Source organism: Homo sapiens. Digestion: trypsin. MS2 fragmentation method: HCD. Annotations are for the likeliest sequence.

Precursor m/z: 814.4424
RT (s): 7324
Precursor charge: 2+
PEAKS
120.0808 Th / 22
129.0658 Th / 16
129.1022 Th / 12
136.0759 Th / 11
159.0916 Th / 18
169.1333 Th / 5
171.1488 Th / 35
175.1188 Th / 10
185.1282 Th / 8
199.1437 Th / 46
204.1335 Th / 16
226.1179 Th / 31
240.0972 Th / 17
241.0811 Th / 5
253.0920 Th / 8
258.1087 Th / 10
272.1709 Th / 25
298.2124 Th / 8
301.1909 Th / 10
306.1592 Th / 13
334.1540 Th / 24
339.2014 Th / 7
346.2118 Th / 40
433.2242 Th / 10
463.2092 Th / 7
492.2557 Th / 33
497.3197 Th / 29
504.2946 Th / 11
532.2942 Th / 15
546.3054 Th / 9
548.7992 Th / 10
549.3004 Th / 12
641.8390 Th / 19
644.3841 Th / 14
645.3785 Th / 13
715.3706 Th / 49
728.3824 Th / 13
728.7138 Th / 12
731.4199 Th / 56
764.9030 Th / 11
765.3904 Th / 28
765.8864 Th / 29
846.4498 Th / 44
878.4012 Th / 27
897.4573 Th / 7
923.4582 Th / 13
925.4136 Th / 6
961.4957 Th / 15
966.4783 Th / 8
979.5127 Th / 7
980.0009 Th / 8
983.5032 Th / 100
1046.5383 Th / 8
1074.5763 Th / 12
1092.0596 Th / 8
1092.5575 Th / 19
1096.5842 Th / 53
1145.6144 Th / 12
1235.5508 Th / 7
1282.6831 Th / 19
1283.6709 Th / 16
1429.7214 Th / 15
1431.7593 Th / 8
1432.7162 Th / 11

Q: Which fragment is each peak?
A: 120.0808 is imm. F, 159.0916 is imm. W, 171.1488 is a2, 175.1188 is y1, 199.1437 is b2, 253.0920 is int HD, 272.1709 is y2, 306.1592 is int FW-CO, 334.1540 is int FW, 346.2118 is b3, 433.2242 is int VFW, 492.2557 is y8(2+), 497.3197 is y4, 504.2946 is a4, 532.2942 is b4, 546.3054 is int VFWL, 548.7992 is y9(2+), 549.3004 is y9(2+) iso1, 641.8390 is y10(2+), 644.3841 is y5, 645.3785 is b5, 715.3706 is y11(2+), 731.4199 is y6, 764.9030 is y12(2+), 846.4498 is y7, 897.4573 is b7, 966.4783 is b8-H2O, 983.5032 is y8, 1096.5842 is y9, 1282.6831 is y10, 1429.7214 is y11

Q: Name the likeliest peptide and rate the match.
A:
* VVFWLHDSFPKPR (firm, 99%)

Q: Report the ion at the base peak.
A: Peak m/z 983.5032 -> y8: the last 8 residues (HDSFPKPR), charge 1+.

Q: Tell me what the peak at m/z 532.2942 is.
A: m/z 532.2942 is assigned as b4, that is, the first 4 residues (VVFW), charge 1+.